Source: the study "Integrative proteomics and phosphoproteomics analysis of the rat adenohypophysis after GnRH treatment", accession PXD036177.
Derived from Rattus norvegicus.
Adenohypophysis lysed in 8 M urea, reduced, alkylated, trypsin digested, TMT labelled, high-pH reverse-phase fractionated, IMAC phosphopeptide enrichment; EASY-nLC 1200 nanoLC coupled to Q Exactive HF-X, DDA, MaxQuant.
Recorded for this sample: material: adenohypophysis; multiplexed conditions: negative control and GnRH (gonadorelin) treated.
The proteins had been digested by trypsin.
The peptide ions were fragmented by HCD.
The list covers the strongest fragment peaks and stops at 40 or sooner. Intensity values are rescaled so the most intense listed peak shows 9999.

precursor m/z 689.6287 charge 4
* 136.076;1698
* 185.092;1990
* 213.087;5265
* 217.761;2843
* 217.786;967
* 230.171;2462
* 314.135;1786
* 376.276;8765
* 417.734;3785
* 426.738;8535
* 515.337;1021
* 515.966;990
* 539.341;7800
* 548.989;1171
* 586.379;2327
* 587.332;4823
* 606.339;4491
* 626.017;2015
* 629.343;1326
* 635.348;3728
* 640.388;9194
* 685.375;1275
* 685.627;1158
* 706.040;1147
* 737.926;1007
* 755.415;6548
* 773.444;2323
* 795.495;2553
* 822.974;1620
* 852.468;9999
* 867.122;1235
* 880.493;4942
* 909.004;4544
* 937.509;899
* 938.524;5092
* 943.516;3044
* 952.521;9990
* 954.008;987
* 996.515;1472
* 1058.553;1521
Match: [+229.1629]-K[+229.1629]ETARPGFEAVDGSPDTYK[+229.1629] (0.99)
Calculated mass: 2754.4797 Da; Error: +2.2 ppm; Share of listed intensity explained: 85%; From protein: Golgi brefeldin A resistant guanine nucleotide exchange factor 1 (Gbf1, F1M8X9); Species: Rattus norvegicus
Assigned peaks: 136.076 [imm Y], 185.092 [internal SP], 213.087 [internal PD], 230.171 [cleaved tag], 314.135 [internal PDT], 376.276 [y1], 417.734 [y5-H2O^2], 426.738 [y5^2], 515.966 [b10^3], 539.341 [y2], 548.989 [b11^3], 587.332 [b12^3], 606.339 [b13^3], 635.348 [b14^3], 640.388 [y3], 685.375 [prec-NH3^4], 685.627 [prec-NH3^4 13C], 706.040 [b16^3], 737.926 [b9^2], 755.415 [y4], 773.444 [b10^2], 822.974 [b11^2], 852.468 [y5], 880.493 [b12^2], 909.004 [b13^2], 943.516 [b14-H2O^2], 952.521 [b14^2], 996.515 [y7], 1058.553 [b16^2]